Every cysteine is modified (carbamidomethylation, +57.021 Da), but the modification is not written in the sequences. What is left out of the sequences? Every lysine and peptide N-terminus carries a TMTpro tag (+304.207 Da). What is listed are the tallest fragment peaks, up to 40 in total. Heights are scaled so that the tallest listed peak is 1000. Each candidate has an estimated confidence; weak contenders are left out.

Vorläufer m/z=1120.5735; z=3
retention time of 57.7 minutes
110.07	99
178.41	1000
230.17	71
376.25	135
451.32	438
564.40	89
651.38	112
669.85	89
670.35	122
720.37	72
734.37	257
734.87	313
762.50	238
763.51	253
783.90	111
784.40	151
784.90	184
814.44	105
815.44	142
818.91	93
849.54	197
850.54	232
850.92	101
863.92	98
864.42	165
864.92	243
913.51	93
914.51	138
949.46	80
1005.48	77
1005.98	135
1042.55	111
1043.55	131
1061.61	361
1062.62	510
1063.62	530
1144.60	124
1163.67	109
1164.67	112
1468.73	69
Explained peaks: no assignments
Possible sequences: no peptide assigned

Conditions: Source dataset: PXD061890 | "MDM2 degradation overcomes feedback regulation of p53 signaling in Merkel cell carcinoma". Source organism: Homo sapiens. Enzymatic digestion was performed using trypsin. Note that the data were acquired on Orbitrap Fusion Lumos with HCD fragmentation.